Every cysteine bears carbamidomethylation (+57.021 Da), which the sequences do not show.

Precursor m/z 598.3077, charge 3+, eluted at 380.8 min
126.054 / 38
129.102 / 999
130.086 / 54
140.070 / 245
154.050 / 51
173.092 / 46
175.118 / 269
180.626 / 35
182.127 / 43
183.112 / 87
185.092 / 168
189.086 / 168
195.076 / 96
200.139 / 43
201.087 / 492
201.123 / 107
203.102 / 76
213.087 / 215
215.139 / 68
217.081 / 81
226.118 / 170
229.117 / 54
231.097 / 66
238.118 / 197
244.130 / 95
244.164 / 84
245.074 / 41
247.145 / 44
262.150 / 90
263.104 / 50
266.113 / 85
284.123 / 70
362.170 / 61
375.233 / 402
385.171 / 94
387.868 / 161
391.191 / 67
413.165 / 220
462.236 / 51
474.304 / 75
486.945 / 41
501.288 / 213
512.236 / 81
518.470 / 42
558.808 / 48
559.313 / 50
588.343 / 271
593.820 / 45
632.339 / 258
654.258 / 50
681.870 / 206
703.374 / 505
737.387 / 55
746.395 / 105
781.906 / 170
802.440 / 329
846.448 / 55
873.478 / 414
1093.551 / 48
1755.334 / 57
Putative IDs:
- ETAEVFDKAVDNVLSR [0.99]
Modified residues: none | Molecular formula: C77H125N21O28 | Error: +0.5 ppm | Share of listed intensity explained: 62% | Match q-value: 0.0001 | Protein: Choline/carnitine acyltransferase domain-containing protein (TRIADDRAFT_31807, B3S9R5)
Fragment assignments:
y_1	175.118
y_2	262.150
y_3	375.233
y_4	474.304
y_5	588.343
y_6	703.374
y_7	802.440
y_8	873.478
y_9(2+)	501.288
y_10(2+)	558.808
y_11(2+)	632.339
y_12(2+)	681.870
y_13(2+)	746.395
y_14(2+)	781.906
b_2	231.097
y_13-H2O(2+)	737.387
b_2-H2O	213.087
b_3-H2O	284.123
b_4-H2O	413.165
b_5-H2O	512.236
a_2	203.102
int(TA)	173.092
int(LS-H2O)	183.112
int(KA)	200.139
int(AE)	201.087
int(LS)	201.123
int(EV)	229.117
int(DK)	244.130
int(VF)	247.145
int(FD)	263.104
int(VFD)	362.170
int(FDKA)	462.236
y_10(2+) 13C	559.313

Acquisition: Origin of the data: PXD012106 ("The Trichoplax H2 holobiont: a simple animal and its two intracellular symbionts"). Source organism: Trichoplax sp. H2. Sample conditions: material: whole animals. The enzyme used for digestion was trypsin. Mass spectrometer Q Exactive, fragmentation HCD.